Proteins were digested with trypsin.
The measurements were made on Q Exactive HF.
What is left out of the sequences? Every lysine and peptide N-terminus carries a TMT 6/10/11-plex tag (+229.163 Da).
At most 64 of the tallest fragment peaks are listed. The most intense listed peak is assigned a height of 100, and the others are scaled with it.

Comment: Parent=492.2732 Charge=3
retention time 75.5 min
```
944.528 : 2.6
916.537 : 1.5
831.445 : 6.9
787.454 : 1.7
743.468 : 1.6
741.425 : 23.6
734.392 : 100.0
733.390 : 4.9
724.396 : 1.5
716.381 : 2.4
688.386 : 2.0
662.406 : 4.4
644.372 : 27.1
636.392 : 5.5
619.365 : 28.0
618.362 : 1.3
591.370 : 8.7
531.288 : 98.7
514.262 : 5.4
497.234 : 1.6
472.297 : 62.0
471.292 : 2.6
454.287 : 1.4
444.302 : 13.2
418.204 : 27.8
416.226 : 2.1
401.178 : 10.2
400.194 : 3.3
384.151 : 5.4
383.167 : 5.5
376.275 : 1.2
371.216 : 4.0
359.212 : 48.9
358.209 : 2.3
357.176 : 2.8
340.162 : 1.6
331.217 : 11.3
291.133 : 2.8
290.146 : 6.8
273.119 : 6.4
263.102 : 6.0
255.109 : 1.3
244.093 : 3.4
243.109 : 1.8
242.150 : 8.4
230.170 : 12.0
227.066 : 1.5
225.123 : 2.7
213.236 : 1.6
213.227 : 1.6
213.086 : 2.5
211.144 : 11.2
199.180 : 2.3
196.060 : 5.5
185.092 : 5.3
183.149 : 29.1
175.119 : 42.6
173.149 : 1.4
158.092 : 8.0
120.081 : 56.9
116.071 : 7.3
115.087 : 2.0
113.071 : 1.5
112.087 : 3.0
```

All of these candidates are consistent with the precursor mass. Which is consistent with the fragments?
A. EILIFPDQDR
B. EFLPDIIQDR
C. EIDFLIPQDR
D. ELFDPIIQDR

Option D: ELFDPIIQDR. Matched b and y ions stand at 5 for A, 9 for B, 8 for C and 13 for D.

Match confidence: 99%
Fragment annotation: 112.087 R-NH3 immonium, 120.081 F immonium, 158.092 y(1)-NH3, 175.119 y(1), 183.149 internal PI-CO, 185.092 internal DP-CO, 211.144 internal PI, 213.086 internal DP, 230.170 tag ion, 242.150 internal IQ, 244.093 internal QD, 263.102 internal FD, 273.119 y(2)-NH3, 290.146 y(2), 331.217 a(1), 357.176 internal IQD, 359.212 b(1), 371.216 y(6)(2+), 400.194 y(3)-H2O, 401.178 y(3)-NH3, 418.204 y(3), 444.302 a(2), 454.287 b(2)-H2O, 472.297 b(2), 514.262 y(4)-NH3, 531.288 y(4), 591.370 a(3), 619.365 b(3), 644.372 y(5), 716.381 b(4)-H2O, 724.396 y(6)-NH3, 734.392 b(4), 741.425 y(6), 831.445 b(5), 916.537 a(6), 944.528 b(6)